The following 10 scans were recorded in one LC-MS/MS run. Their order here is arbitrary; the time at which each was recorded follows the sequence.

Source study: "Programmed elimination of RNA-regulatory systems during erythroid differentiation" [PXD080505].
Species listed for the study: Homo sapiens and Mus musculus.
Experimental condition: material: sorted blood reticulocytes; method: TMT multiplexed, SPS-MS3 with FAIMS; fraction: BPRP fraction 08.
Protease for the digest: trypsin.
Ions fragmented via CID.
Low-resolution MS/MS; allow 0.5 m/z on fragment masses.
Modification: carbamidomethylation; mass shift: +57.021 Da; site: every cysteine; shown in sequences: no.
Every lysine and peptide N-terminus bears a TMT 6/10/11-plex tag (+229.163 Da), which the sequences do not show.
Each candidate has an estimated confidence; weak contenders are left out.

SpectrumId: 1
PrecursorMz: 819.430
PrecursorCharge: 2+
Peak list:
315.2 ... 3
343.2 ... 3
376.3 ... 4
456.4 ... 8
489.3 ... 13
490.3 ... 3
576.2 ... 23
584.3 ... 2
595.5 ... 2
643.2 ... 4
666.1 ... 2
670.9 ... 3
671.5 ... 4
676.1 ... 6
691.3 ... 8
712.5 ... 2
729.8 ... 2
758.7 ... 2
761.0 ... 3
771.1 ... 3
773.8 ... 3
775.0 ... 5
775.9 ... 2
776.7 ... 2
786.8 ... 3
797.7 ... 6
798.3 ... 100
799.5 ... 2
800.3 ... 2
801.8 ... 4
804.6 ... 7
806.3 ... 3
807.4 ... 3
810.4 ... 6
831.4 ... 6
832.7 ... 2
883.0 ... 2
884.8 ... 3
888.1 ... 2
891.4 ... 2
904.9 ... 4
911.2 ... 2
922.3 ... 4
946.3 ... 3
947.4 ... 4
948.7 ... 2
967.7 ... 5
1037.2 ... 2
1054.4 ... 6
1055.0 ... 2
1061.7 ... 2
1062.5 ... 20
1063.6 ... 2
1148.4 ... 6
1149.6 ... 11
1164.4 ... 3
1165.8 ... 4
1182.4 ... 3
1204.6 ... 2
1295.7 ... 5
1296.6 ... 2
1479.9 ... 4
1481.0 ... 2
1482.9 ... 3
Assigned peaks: 576.2 -> y4+, 691.3 -> y5+ +D, 1054.4 -> y8+ +SFE, 1182.4 -> y9+ +Q, 1295.7 -> y10+ +L, 343.2 -> b1+ +L, 456.4 -> b2+ +L, 584.3 -> b3+ +Q, 671.5 -> b4+ +S, 947.4 -> b6+ +FE, 1062.5 -> b7+ +D, 1164.4 -> y9-H2O+, 315.2 -> a1+, 810.4 -> precursor-H2O++, 1063.6 -> b7+ iso1, 1296.6 -> y10+ iso1
Shortlist:
  LLQSFEDQCLR (99%)
Recorded at 65.0 min

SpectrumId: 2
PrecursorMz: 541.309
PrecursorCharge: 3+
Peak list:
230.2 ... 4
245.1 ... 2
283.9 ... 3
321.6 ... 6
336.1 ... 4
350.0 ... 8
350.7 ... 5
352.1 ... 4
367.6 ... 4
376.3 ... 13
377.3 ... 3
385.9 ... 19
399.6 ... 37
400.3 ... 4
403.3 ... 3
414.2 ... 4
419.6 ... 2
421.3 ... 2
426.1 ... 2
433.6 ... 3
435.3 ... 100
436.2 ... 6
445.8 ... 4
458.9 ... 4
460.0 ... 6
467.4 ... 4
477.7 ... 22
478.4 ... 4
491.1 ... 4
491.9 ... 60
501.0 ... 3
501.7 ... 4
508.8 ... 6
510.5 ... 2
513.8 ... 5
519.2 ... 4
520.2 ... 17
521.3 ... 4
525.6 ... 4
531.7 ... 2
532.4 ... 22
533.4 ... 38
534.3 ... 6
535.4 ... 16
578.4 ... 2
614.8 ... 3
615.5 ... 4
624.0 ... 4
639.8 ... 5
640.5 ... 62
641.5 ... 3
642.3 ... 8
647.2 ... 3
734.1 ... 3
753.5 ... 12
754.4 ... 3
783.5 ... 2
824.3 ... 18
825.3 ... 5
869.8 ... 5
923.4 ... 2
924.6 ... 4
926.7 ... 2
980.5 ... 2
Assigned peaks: 376.3 -> y1+ +K, 640.5 -> y3+ +TY, 753.5 -> y4+ +I, 824.3 -> y5+ +A, 980.5 -> y7+ +GV, 642.3 -> b3+ +QM[Oxidation]H, 399.6 -> b5++ +GV, 435.3 -> b6++ +A, 491.9 -> b7++ +I, 533.4 -> b8-H2O++, 535.4 -> precursor-H2O+++, 641.5 -> y3+ iso1, 754.4 -> y4+ iso1, 825.3 -> y5+ iso1
Shortlist:
  QM[Oxidation]HGVAITYK (90%)
Recorded at 20.9 min

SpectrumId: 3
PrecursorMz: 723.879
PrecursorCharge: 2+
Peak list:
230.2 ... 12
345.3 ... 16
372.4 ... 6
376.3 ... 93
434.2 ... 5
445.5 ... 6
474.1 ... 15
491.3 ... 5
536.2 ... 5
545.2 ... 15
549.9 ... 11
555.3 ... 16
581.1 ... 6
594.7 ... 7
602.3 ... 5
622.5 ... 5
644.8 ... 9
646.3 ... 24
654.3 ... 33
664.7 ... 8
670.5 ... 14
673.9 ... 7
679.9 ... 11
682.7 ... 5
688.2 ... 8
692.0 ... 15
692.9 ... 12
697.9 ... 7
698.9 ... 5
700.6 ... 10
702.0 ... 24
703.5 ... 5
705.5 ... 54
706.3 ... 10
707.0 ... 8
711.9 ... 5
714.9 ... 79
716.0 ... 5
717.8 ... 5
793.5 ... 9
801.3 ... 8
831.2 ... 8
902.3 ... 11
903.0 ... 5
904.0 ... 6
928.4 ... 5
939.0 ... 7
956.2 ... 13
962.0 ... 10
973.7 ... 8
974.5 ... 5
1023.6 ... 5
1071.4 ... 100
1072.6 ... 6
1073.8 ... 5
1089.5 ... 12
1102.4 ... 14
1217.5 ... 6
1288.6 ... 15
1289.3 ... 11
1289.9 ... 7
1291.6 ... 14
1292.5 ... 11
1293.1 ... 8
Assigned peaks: 376.3 -> y1+ +K, 491.3 -> y2+ +D, 654.3 -> y3+ +Y, 801.3 -> y4+ +F, 902.3 -> y5+ +T, 1102.4 -> y7+ +EA, 345.3 -> b1+ +D, 474.1 -> b2+ +E, 545.2 -> b3+ +A, 646.3 -> b4+ +T, 793.5 -> b5+ +F, 956.2 -> b6+ +Y, 1071.4 -> b7+ +D, 928.4 -> a6+, 714.9 -> precursor-H2O++
Shortlist:
  DEATFYDK (99%)
Recorded at 27.1 min

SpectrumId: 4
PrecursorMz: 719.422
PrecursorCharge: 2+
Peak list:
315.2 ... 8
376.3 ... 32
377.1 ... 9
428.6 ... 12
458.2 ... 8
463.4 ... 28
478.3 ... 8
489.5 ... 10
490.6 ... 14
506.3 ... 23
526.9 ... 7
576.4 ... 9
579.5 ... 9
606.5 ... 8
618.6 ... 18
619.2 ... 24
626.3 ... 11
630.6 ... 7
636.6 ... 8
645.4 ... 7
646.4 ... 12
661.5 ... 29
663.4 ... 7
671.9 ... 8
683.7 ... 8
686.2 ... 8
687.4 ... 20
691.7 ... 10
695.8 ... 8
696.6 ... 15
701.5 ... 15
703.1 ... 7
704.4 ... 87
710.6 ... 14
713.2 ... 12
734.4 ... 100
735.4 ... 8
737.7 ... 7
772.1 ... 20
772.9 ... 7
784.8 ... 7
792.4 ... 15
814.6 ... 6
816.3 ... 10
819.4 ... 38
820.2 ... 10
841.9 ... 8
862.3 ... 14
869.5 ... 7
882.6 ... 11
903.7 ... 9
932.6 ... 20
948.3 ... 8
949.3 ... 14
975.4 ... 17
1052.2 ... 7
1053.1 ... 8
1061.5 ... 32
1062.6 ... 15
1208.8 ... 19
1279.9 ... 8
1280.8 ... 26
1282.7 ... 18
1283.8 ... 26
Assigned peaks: 376.3 -> y1+ +K, 463.4 -> y2+ +S, 576.4 -> y3+ +L, 704.4 -> y4+ +Q, 819.4 -> y5+ +D, 932.6 -> y6+ +I, 1061.5 -> y7+ +E, 506.3 -> b2+ +FE, 619.2 -> b3+ +I, 734.4 -> b4+ +D, 862.3 -> b5+ +Q, 975.4 -> b6+ +L, 687.4 -> y4-NH3+, 478.3 -> a2+, 710.6 -> precursor-H2O++, 735.4 -> b4+ iso1
Shortlist:
  FEIDQLSK (99%)
Recorded at 57.5 min

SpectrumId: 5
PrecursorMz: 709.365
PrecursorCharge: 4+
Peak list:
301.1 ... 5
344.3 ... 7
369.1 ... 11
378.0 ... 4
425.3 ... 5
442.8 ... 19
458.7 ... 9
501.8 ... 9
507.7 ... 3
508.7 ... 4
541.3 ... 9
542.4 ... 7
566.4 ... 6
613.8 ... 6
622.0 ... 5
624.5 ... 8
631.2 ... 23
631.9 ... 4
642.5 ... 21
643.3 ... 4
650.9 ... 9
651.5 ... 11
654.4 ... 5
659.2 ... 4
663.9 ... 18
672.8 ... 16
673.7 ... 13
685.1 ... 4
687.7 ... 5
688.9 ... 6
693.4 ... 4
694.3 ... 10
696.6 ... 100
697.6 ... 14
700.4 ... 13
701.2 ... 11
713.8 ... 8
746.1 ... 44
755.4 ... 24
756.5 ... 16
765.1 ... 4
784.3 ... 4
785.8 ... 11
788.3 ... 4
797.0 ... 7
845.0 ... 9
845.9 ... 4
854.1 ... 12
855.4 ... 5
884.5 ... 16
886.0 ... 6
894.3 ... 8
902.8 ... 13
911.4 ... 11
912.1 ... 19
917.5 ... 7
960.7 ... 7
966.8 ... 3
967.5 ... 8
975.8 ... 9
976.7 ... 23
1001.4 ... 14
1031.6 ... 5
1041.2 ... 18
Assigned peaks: 501.8 -> y7++, 696.6 -> y10++ +MEE, 746.1 -> y11++ +V, 854.1 -> y13++ +DT, 911.4 -> y14++ +D, 975.8 -> y15++ +E, 694.3 -> y16+++ +E, 541.3 -> b3+ +VLV, 642.5 -> b4+ +T, 755.4 -> b5+ +I, 884.5 -> b6+ +E, 672.8 -> b10++, 960.7 -> b15++, 845.0 -> y13-H2O++, 624.5 -> b4-H2O+, 663.9 -> b10-H2O++, 643.3 -> b4+ iso1
Shortlist:
  VLVTIEEDDTVMEESVESHSK (99%)
Recorded at 74.9 min

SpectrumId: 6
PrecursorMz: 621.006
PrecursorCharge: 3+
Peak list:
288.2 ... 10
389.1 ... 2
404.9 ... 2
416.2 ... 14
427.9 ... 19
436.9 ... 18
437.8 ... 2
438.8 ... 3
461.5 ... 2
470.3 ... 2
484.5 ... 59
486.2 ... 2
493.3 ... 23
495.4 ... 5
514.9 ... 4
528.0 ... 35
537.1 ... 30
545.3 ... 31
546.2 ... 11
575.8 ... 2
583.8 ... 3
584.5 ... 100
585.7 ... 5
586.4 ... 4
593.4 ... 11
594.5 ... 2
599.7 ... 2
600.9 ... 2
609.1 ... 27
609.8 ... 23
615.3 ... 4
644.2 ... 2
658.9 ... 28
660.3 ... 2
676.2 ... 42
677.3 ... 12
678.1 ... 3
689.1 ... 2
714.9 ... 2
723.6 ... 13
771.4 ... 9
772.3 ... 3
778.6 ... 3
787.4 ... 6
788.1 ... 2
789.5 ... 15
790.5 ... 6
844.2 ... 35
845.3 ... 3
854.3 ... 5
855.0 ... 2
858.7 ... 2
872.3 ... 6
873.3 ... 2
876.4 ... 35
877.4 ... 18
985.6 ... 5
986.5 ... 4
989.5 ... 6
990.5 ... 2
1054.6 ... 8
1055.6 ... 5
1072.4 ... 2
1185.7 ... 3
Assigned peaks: 288.2 -> y2+ +LR, 545.3 -> y4+ +EQ, 676.2 -> y5+ +M, 789.5 -> y6+ +L, 876.4 -> y7+ +S, 438.8 -> y7++, 989.5 -> y8+ +L, 495.4 -> y8++, 609.8 -> y10++ +QT, 586.4 -> b4+, 771.4 -> b6+ +GQ, 872.3 -> b7+ +T, 436.9 -> b7++, 985.6 -> b8+ +L, 493.3 -> b8++, 1185.7 -> b10+ +SL, 593.4 -> b10++, 658.9 -> b11++ +M, 787.4 -> b13++ +EQ, 844.2 -> b14++ +L, 486.2 -> y8-H2O++, 427.9 -> b7-H2O++, 484.5 -> b8-H2O++, 1054.6 -> b9-H2O+, 528.0 -> b9-H2O++, 584.5 -> b10-H2O++, 778.6 -> b13-H2O++, 416.2 -> y3+ or b2+, 537.1 -> b9++ or y9-H2O++, 723.6 -> y13++ or b12++, 546.2 -> y4+ iso1, 677.3 -> y5+ iso1, 772.3 -> b6+ iso1, 790.5 -> y6+ iso1, 873.3 -> b7+ iso1, 877.4 -> y7+ iso1, 986.5 -> b8+ iso1, 990.5 -> y8+ iso1, 1055.6 -> b9-H2O+ iso1
Shortlist:
  GEVAGQTLSLMEQLR (99%)
Recorded at 73.1 min

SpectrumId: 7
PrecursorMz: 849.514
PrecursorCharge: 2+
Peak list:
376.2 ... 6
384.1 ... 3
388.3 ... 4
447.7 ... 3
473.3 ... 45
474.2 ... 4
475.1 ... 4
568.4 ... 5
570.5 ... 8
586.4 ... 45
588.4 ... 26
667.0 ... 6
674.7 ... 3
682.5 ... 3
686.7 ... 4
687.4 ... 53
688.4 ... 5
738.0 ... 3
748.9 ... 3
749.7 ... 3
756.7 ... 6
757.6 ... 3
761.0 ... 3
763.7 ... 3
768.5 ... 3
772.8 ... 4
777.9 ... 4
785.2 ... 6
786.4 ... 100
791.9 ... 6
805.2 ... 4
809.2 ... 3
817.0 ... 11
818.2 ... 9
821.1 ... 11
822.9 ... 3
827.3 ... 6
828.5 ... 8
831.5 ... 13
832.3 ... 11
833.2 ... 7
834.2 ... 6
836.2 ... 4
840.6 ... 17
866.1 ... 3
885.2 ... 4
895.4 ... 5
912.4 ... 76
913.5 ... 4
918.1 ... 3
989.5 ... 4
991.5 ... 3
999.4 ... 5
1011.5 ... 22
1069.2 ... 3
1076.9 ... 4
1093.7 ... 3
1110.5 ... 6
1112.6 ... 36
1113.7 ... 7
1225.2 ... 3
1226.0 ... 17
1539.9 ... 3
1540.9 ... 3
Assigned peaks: 376.2 -> y1+ +K, 473.3 -> y2+ +P, 586.4 -> y3+ +I, 912.4 -> y6+ +PND, 1011.5 -> y7+ +V, 388.3 -> b2+ +SA, 475.1 -> b3+ +S, 588.4 -> b4+ +L, 687.4 -> b5+ +V, 786.4 -> b6+ +V, 1112.6 -> b9+ +PND, 568.4 -> y3-H2O+, 895.4 -> y6-NH3+, 1093.7 -> y8-NH3+, 768.5 -> b6-H2O+, 840.6 -> precursor-H2O++, 474.2 -> y2+ iso1, 688.4 -> b5+ iso1, 913.5 -> y6+ iso1, 1113.7 -> b9+ iso1
Shortlist:
  SASLVVPNDIPK (99%)
Recorded at 58.2 min

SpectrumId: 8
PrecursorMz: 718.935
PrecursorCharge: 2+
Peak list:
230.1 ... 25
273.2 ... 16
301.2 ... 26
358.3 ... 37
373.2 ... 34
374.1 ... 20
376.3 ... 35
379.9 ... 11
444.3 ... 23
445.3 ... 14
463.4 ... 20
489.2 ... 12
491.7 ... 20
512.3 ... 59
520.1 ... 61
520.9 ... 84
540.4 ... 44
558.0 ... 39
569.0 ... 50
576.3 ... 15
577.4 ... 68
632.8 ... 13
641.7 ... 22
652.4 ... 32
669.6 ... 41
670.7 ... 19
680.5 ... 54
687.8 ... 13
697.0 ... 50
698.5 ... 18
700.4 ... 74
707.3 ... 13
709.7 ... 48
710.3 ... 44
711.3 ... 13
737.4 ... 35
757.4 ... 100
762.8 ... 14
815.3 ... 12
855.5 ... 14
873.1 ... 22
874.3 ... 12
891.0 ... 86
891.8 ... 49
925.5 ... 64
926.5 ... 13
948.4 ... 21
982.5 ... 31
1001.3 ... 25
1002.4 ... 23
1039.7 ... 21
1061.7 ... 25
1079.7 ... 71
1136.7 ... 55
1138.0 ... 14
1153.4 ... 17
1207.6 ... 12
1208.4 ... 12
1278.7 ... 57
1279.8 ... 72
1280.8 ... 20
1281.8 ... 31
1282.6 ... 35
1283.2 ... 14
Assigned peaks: 376.3 -> y1+ +K, 489.2 -> y2+ +L, 700.4 -> y4+ +PN, 757.4 -> y5+ +G, 925.5 -> y7+ +PA, 463.4 -> y7++, 982.5 -> y8+ +G, 1079.7 -> y9+ +P, 540.4 -> y9++, 1136.7 -> y10+ +G, 569.0 -> y10++, 301.2 -> b1+ +A, 358.3 -> b2+ +G, 512.3 -> b4+ +PG, 680.5 -> b6+ +PA, 737.4 -> b7+ +G, 948.4 -> b9+ +PN, 1061.7 -> b10+ +L, 273.2 -> a1+, 710.3 -> precursor-H2O++, 926.5 -> y7+ iso1
Shortlist:
  AGPGPAGPNLK (99%)
Recorded at 24.4 min

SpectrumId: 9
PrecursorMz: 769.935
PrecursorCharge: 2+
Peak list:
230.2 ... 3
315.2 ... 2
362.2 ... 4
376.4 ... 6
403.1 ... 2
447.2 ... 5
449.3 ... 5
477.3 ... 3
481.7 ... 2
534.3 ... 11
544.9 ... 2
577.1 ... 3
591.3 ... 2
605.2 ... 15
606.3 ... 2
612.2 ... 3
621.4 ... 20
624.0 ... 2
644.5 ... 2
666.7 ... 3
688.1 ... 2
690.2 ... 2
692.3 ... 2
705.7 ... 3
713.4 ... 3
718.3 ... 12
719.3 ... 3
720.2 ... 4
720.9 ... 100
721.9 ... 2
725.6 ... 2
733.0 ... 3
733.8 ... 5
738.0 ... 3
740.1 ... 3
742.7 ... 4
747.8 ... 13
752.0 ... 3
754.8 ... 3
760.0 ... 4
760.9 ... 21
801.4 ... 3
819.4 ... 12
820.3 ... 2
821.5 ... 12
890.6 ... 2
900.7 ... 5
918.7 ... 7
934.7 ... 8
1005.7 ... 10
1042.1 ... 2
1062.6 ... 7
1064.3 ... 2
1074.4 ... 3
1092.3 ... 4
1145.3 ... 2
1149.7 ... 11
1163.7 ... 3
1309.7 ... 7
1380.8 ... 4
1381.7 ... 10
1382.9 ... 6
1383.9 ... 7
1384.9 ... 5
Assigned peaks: 376.4 -> y1+ +K, 447.2 -> y2+ +A, 621.4 -> y4+ +SS, 720.9 -> y5+ +V, 821.5 -> y6+ +T, 934.7 -> y7+ +L, 1005.7 -> y8+ +A, 1062.6 -> y9+ +G, 1149.7 -> y10+ +S, 477.3 -> b2+ +CS, 605.2 -> b4+ +GA, 718.3 -> b5+ +L, 819.4 -> b6+ +T, 918.7 -> b7+ +V, 1163.7 -> b10+ +SSA, 801.4 -> b6-H2O+, 900.7 -> b7-H2O+, 362.2 -> a1+, 449.3 -> a2+, 534.3 -> b3+ or y3+, 760.9 -> precursor-H2O++, 606.3 -> b4+ iso1, 719.3 -> b5+ iso1, 721.9 -> y5+ iso1, 820.3 -> b6+ iso1
Shortlist:
  CSGALTVSSAK (99%)
Recorded at 23.3 min

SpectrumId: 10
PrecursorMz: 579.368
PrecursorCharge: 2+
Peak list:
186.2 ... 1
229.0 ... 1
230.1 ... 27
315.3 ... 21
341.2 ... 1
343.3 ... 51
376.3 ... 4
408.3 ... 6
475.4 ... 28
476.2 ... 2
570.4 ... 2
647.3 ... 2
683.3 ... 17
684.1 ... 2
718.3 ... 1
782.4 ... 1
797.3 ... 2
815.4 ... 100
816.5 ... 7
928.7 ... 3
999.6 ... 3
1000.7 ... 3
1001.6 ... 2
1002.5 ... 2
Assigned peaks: 376.3 -> y1+ +K, 475.4 -> y2+ +V, 815.4 -> y6+, 408.3 -> y6++, 343.3 -> b1+ +I, 683.3 -> b5+, 782.4 -> b6+ +V, 797.3 -> y6-H2O+, 315.3 -> a1+, 476.2 -> y2+ iso1, 684.1 -> b5+ iso1, 816.5 -> y6+ iso1
Shortlist:
  IPAGDVK (99%)
Recorded at 27.8 min